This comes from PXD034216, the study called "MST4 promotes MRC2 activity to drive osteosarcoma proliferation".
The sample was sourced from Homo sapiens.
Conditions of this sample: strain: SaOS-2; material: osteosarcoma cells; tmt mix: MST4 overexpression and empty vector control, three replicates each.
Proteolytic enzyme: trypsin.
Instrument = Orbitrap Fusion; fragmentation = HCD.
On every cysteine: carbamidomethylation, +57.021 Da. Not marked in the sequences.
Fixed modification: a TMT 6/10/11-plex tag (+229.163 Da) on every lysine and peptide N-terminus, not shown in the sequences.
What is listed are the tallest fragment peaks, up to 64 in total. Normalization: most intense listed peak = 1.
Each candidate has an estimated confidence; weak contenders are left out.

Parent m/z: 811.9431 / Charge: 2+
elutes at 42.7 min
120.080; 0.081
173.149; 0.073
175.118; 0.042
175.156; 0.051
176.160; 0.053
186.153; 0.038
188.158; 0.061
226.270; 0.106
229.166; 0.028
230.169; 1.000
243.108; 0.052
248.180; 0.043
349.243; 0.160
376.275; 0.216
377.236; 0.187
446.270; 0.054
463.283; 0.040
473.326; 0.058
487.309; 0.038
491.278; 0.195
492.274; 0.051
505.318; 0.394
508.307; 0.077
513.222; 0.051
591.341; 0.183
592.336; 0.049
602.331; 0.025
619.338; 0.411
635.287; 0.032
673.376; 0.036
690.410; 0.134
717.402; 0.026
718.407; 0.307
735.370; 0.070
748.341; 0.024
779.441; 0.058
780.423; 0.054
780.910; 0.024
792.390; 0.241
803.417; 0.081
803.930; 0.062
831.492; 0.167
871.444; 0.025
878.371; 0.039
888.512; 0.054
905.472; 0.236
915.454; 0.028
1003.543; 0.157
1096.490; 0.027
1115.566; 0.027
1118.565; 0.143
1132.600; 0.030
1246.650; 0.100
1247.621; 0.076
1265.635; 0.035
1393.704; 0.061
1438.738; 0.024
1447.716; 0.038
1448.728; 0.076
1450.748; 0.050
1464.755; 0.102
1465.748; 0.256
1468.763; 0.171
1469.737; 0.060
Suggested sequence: FNQVLGDDEK
Probability correct: 99%
PTMs: only the fixed ones
Elemental formula: C66[13C]8H117N15[15N]2O23
Precursor error: -0.1 ppm
Intensity explained: 67%
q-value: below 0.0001
Residues whose order the peaks leave open: none
Identified fragments:
| m/z | ion |
|---|---|
| 120.08 | imm F |
| 230.17 | intact tag |
| 243.11 | int NQ |
| 349.24 | a1 |
| 376.28 | y1 |
| 377.24 | b1 |
| 463.28 | a2 |
| 487.31 | y2-H2O |
| 491.28 | b2 |
| 505.32 | y2 |
| 591.34 | a3 |
| 602.33 | y3-H2O |
| 619.34 | b3 |
| 690.41 | a4 |
| 718.41 | b4 |
| 735.37 | y4 |
| 792.39 | y5 |
| 831.49 | b5 |
| 888.51 | b6 |
| 905.47 | y6 |
| 1003.54 | b7 |
| 1115.57 | y8-NH3 |
| 1118.57 | b8 |
| 1132.60 | y8 |
| 1246.65 | y9 |